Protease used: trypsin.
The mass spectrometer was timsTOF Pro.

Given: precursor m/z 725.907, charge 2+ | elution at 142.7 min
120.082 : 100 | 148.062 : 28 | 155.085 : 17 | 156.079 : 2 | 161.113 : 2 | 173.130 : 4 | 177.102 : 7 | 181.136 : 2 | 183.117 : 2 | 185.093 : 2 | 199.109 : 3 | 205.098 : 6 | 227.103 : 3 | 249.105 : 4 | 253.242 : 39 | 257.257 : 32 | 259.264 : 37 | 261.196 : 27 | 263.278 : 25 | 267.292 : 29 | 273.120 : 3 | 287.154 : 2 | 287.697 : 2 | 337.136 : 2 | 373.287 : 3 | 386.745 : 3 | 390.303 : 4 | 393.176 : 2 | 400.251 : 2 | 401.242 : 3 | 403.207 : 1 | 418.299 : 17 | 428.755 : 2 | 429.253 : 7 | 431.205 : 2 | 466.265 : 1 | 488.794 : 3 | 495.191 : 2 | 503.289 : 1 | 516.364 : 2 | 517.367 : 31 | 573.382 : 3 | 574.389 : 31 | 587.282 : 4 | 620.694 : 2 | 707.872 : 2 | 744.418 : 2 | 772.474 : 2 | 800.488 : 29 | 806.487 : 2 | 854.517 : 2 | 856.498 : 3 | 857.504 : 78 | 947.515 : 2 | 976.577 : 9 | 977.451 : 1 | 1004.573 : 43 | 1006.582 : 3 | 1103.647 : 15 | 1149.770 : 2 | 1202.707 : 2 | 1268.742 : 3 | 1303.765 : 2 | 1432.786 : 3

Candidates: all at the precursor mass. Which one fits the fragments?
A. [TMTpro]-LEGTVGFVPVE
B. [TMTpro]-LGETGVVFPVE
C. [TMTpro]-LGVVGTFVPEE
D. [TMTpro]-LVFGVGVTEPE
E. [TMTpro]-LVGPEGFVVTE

E, that is, [TMTpro]-LVGPEGFVVTE. Looking at matched b and y ions, we get 3 for A, 3 for B, 4 for C, 4 for D and 11 for E.

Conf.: 99%
Fragment assignments: imm(F) = 120.082, y1 = 148.062, internal GF-CO = 177.102, internal PE-CO = 199.109, internal GF = 205.098, internal PE = 227.103, y2 = 249.105, a1 = 390.303, b1 = 418.299, b2 = 517.367, b3 = 574.389, b5 = 800.488, b6 = 857.504, a7 = 976.577, b7 = 1004.573, b8 = 1103.647, b9 = 1202.707, b10 = 1303.765